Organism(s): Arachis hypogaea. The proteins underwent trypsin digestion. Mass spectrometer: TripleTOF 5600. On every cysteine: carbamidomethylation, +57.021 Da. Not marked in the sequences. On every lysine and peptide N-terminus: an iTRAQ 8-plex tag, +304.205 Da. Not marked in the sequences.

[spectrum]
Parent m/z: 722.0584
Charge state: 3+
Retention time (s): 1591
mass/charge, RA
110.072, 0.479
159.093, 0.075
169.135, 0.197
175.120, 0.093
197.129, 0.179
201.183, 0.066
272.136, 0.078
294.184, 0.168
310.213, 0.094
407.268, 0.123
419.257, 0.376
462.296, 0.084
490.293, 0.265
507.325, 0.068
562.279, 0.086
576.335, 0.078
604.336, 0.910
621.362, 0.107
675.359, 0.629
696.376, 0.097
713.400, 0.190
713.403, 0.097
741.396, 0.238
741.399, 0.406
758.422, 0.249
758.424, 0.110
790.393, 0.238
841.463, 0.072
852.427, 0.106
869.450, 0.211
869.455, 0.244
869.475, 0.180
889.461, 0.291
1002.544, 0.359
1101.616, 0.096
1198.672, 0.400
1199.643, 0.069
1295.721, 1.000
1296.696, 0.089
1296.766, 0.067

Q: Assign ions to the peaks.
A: y1 (175.120); y4 (562.279); y5 (675.359); y6 (790.393); y7 (889.461); y8 (1002.544); y9 (1101.616); y10 (1198.672); y11 (1295.721); b1 (419.257); b2 (490.293); b3 (604.336); b4 (741.396); b5 (869.455); y2-NH3 (272.136); b5-NH3 (852.427); a2 (462.296); a3 (576.335); a4 (713.403); a5 (841.463); int. PV-CO (169.135); int. PV (197.129); int. PPV (294.184); int. PVL (310.213); int. PPVL (407.268); int. PPVLVD (621.362); imm H (110.072); imm W (159.093)

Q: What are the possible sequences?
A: NANHQPPVLVDLSWNR
Reliability: very strong

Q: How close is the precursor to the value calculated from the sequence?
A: Expected m/z 722.0570; deviation +1.9 ppm.

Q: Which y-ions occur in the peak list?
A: y1, y4, y5, y6, y7, y8, y9, y10 and y11.

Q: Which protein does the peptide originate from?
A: Tyrosinase copper-binding domain-containing protein (Ahy_A03g011634, A0A445DRA1), residues 248 to 263 (shared; other genes: 1).

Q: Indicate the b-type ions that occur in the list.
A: b1, b2, b3, b4 and b5.